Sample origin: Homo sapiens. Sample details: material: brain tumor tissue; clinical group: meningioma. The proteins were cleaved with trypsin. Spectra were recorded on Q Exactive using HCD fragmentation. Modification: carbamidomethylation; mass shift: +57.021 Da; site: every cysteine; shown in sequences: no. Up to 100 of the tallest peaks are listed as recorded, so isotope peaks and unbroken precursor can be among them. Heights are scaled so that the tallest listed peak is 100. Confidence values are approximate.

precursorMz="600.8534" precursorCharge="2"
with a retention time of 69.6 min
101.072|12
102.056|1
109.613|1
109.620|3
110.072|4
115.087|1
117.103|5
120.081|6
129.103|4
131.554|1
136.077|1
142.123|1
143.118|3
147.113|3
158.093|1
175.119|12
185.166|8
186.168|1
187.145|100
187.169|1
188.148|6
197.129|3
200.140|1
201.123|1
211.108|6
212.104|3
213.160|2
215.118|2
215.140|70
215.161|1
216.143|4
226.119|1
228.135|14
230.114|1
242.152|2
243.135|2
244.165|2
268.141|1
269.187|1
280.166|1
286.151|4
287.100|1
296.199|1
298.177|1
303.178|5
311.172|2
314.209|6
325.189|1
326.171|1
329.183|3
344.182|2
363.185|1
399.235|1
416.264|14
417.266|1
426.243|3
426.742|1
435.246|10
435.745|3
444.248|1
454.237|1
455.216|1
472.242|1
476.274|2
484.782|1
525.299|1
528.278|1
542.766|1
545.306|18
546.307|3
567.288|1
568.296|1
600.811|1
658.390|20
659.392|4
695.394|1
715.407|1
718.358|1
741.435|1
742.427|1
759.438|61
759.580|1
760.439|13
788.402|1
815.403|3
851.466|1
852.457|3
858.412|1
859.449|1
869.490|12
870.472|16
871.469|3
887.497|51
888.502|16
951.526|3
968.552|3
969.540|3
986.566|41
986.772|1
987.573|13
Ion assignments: 175.12: y1, 303.18: y2, 416.26: y3, 545.31: y4, 658.39: y5, 759.44: y6, 887.50: y7, 444.25: y7(2+), 986.57: y8, 215.14: b2, 314.21: b3, 158.09: y1-17, 286.15: y2-17, 399.24: y3-17, 528.28: y4-17, 869.49: y7-18, 870.47: y7-17, 435.25: y7-18(2+), 968.55: y8-18, 969.54: y8-17, 484.78: y8-18(2+), 197.13: b2-18, 296.20: b3-18, 525.30: b5-18, 187.15: a2, 185.17: internal LV-28, 200.14: internal VQ-28, 212.10: internal QT-18, 213.16: internal LV, 228.14: internal VQ, 230.11: internal QT, 242.15: internal IQ, 243.14: internal LE, 311.17: internal VQT-18, 326.17: internal TLE-18, 329.18: internal VQT, 344.18: internal TLE, 472.24: internal QTLE, 101.07: imm(Q), 102.06: imm(E), 186.17: internal LV-28 M+1, 188.15: a2 M+1, 216.14: b2 M+1, 417.27: y3 M+1, 435.75: y7-18(2+) M+1, 546.31: y4 M+1, 659.39: y5 M+1, 760.44: y6 M+1, 871.47: y7-17 M+1, 888.50: y7 M+1, 987.57: y8 M+1
Likeliest peptide: TLVQTLEIQR - near certain
Chemical formula: C52H93N15O17
Calculated monoisotopic mass: 1199.6874 Da
Precursor mass error: +4.0 ppm
Share of listed intensity explained: 87%
Cleavages seen: 8 of 9
Organism: Homo sapiens
Precursor neutral mass: 1199.692 Da
Specificity: one end was not made by the enzyme
Stretches of unproven order: T1-L2